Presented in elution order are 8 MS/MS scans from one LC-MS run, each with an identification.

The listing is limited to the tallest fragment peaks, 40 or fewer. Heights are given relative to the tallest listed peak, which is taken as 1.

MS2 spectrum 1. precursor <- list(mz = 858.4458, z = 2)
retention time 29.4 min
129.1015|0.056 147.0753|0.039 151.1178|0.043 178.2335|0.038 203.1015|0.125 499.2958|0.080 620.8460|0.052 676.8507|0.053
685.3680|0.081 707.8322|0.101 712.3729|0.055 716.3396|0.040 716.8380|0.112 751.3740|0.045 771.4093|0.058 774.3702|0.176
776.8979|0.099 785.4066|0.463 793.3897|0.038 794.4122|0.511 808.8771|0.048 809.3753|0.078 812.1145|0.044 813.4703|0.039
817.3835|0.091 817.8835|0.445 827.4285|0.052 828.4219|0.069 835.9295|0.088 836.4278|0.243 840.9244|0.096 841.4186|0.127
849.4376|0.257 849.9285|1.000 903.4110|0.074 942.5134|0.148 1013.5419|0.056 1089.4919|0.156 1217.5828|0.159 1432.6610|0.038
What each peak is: 147.0753: y1 +Q, 774.3702: y7, 903.4110: y8 +E, 1089.4919: y9 +W, 1217.5828: y10 +K, 751.3740: y12 2+ +QR, 499.2958: b4, 813.4703: b6 +KW, 942.5134: b7 +E, 1013.5419: b8 +A, 620.8460: b10 2+ +AR, 685.3680: b11 2+ +E, 785.4066: b13 2+ +AE, 793.3897: y13-NH3 2+, 676.8507: b11-NH3 2+, 712.3729: b12-NH3 2+, 776.8979: b13-NH3 2+, 849.4376: p-H2O 2+, 849.9285: p-NH3 2+
Best hit: ITQRKWEAAREAEQ
Confidence in the match: 99%
Next best: n/a
Chemical formula: C73H118N24O24
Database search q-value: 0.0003

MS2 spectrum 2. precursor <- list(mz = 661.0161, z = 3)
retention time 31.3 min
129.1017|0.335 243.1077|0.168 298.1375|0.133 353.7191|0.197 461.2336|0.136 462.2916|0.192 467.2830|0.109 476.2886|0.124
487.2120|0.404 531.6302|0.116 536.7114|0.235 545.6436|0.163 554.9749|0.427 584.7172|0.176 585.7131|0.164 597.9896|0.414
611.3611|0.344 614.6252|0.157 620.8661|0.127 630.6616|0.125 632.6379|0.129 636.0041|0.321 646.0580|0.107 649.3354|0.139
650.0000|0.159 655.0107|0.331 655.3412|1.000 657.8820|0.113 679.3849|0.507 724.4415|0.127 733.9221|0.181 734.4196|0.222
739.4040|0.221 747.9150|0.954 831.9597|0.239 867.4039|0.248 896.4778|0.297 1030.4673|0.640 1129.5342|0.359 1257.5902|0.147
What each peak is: 487.2120: y5, 867.4039: y8 +SRH, 1030.4673: y9 +Y, 1129.5342: y10 +V, 1257.5902: y11 +Q, 611.3611: b5, 724.4415: b6 +I, 476.2886: b8 2+ +QV, 679.3849: b11 2+ +YSR, 747.9150: b12 2+ +H, 831.9597: b14 2+ +PA, 896.4778: b15 2+ +E, 353.7191: b6-H2O 2+, 467.2830: b8-H2O 2+, 739.4040: b12-NH3 2+, 655.0107: p-H2O 3+, 655.3412: p-NH3 3+, 298.1375: internal PAE
Best hit: QRTPKIQVYSRHPAENG
Confidence in the match: 99%
Next best: n/a
Chemical formula: C85H137N29O26
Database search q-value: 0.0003

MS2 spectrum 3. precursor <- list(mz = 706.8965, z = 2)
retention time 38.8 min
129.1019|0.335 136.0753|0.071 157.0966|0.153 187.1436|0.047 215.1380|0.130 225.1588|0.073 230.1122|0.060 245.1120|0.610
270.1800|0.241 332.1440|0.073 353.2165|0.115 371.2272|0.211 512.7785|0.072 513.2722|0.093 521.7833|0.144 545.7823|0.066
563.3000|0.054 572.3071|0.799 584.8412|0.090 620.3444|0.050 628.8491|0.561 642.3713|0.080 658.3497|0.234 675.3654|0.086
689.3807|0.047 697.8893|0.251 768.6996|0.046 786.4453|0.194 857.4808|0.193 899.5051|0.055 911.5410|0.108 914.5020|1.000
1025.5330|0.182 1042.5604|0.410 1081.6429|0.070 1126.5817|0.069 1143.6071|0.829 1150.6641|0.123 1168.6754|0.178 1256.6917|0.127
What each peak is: 245.1120: y2 +PE, 332.1440: y3 +S, 658.3497: y6 +RIG, 786.4453: y7 +K, 857.4808: y8 +A, 914.5020: y9 +G, 1042.5604: y10 +Q, 521.7833: y10 2+, 1143.6071: y11 +T, 572.3071: y11 2+, 1256.6917: y12 +I, 628.8491: y12 2+, 157.0966: b2 +GV, 270.1800: b3 +I, 371.2272: b4 +T, 911.5410: b9, 1081.6429: b11 +IG, 1168.6754: b12 +S, 584.8412: b12 2+, 1025.5330: y10-NH3, 512.7785: y10-H2O 2+, 513.2722: y10-NH3 2+, 1126.5817: y11-NH3, 563.3000: y11-H2O 2+, 353.2165: b4-H2O, 1150.6641: b12-H2O, 129.1019: a2, 697.8893: p-H2O 2+, 187.1436: internal IT-CO, 215.1380: internal IT, 230.1122: internal TQ
Best hit: GVITQGAKRIGSPE
Confidence in the match: 99%
Next best: n/a
Chemical formula: C60H105N19O20
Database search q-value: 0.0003

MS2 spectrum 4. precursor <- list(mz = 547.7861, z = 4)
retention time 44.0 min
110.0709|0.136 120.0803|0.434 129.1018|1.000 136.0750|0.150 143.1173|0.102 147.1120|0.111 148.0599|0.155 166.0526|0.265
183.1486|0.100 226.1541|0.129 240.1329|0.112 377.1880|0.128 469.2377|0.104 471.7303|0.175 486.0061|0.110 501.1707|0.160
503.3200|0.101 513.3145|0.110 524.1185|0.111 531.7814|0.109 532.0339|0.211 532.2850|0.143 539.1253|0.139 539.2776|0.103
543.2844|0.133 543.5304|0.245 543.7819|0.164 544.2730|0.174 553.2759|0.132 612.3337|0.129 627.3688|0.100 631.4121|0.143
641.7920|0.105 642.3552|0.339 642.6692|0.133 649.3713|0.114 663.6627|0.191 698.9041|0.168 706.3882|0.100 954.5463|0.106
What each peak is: 147.1120: y1 +K, 503.3200: y4 +VKE, 631.4121: y5 +K, 612.3337: y10 2+, 663.6627: y15 3+, 641.7920: b10 2+, 129.1018: y1-H2O, 531.7814: p-CH4SO 4+, 543.2844: p-H2O 4+, 543.5304: p-NH3 4+, 120.0803: F immonium, 532.0339: p-CH4SO 4+ isotope, 532.2850: p-CH4SO 4+ 2nd isotope, 543.7819: p-NH3 4+ isotope
Best hit: AKM[Oxidation]REWFSETFQKVKEK
Confidence in the match: 90%
Next best: n/a
Chemical formula: C99H154N26O28S
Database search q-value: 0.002

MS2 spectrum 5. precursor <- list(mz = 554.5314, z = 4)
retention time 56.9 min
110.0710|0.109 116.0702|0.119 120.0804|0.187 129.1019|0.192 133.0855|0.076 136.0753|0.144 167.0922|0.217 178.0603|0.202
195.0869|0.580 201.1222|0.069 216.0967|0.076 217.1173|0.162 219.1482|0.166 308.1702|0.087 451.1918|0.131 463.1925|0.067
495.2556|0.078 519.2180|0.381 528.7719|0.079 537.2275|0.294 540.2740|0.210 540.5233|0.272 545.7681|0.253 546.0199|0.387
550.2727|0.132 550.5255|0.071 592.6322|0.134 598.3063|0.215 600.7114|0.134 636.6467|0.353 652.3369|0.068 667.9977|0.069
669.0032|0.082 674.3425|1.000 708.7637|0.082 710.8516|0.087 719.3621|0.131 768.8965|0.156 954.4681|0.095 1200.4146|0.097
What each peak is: 719.3621: y11 2+, 768.8965: y12 2+ +V, 598.3063: y14 3+ +QQ, 954.4681: y15 2+ +D, 636.6467: y15 3+, 674.3425: y16 3+ +L, 540.2740: y17 4+ +H, 195.0869: b2 +GH, 308.1702: b3 +L, 710.8516: y11-NH3 2+, 167.0922: a2, 550.2727: p-NH3 4+, 110.0710: H immonium, 120.0804: F immonium, 136.0753: Y immonium, 540.5233: y17 4+ isotope, 550.5255: p-NH3 4+ isotope
Best hit: GHLDQQVEEFRRRVEPYG
Confidence in the match: 90%
Next best: n/a
Chemical formula: C96H147N31O30
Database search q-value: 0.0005

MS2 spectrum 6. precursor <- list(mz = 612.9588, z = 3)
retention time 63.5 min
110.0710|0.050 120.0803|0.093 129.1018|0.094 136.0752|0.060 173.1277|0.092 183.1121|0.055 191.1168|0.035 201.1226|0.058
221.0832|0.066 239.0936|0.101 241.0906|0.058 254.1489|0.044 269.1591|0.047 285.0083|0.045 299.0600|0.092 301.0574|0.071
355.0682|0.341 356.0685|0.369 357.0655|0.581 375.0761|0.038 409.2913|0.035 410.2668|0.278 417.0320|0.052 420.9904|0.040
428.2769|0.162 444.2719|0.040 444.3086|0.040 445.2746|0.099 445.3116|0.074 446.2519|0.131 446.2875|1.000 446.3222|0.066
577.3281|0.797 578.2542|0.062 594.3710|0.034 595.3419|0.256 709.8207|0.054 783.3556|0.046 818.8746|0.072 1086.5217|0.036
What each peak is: 269.1591: y2 +HL, 1086.5217: y9, 709.8207: y12 2+ +SNM, 783.3556: y13 2+ +F, 818.8746: y14 2+ +A, 201.1226: b2 +VT, 183.1121: b2-H2O, 254.1489: b3-H2O, 173.1277: a2, 110.0710: H immonium, 120.0803: F immonium
Best hit: VTAFSNMDDM[Oxidation]LQKAHL
Confidence in the match: 85%
Next best: n/a
Chemical formula: C78H125N21O26S2
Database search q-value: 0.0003

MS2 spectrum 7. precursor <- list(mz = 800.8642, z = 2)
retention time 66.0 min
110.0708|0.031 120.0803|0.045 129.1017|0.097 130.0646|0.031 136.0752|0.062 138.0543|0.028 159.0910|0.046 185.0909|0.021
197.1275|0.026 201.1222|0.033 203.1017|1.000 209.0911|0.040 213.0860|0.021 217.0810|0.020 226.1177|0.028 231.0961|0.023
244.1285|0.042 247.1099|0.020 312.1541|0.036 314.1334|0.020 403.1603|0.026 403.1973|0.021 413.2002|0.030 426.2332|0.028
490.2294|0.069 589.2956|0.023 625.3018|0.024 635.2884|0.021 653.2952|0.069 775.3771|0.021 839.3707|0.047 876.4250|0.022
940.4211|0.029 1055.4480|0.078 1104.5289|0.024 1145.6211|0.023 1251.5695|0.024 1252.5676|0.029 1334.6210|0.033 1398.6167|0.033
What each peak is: 203.1017: y2 +PS, 244.1285: b2 +DK, 490.2294: b4 +M[Oxidation]V, 653.2952: b5 +Y, 839.3707: b6 +W, 940.4211: b7 +T, 1055.4480: b8 +D, 635.2884: b10 2+ +IT, 1398.6167: b11 +E, 185.0909: y2-H2O, 314.1334: y3-H2O, 226.1177: b2-H2O, 426.2332: b4-CH4SO, 589.2956: b5-CH4SO, 775.3771: b6-CH4SO, 876.4250: b7-CH4SO, 1104.5289: b9-CH4SO, 1251.5695: b10-H2O, 1334.6210: b11-CH4SO, 625.3018: a5, 213.0860: internal TE-H2O, 217.0810: internal TD, 231.0961: internal TE, 247.1099: internal M[Oxidation]V, 403.1603: internal WTD, 136.0752: Y immonium, 159.0910: W immonium, 1252.5676: b10-H2O isotope
Best hit: DKM[Oxidation]VYWTDITEPS
Confidence in the match: 99%
Next best: n/a
Chemical formula: C71H105N15O25S
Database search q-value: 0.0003

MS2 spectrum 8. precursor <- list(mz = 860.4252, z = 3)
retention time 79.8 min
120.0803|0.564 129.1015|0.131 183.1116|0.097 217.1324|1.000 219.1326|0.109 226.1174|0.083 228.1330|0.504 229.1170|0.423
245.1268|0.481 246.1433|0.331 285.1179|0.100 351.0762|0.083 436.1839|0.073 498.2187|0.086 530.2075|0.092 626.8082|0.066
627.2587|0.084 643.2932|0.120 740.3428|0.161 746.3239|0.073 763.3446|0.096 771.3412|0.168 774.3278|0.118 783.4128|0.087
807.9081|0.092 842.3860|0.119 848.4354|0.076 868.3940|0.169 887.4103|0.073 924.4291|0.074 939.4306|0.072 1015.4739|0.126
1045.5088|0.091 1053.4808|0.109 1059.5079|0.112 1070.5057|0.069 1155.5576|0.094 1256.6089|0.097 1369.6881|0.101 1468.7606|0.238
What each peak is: 498.2187: b5, 627.2587: b6 +E, 740.3428: b7 +L, 868.3940: b8 +Q, 939.4306: b9 +A, 1053.4808: b10 +N, 626.8082: b12 2+ +KA, 783.4128: b15 2+ +TLV, 530.2075: internal PSSEE, 643.2932: internal PSSEEL, 120.0803: F immonium
Best hit: PPSSEELQANKATLVCLISDFYPG
Confidence in the match: 90%
Next best: n/a
Chemical formula: C115H179N27O38S
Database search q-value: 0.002

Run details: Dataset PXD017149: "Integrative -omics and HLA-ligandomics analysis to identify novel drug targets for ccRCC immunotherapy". The sample was prepared from Homo sapiens. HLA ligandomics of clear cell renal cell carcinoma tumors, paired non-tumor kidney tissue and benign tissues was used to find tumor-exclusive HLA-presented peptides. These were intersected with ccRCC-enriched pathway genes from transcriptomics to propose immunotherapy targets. Sample conditions: material: tumor tissue; clinical group: clear cell renal cell carcinoma; extract: HLA class II peptides (Tü39 and L243 immunoprecipitation). Keep in mind that nobody digested this sample with a protease before measuring it. Acquisition details: instrument LTQ Orbitrap, fragmentation HCD.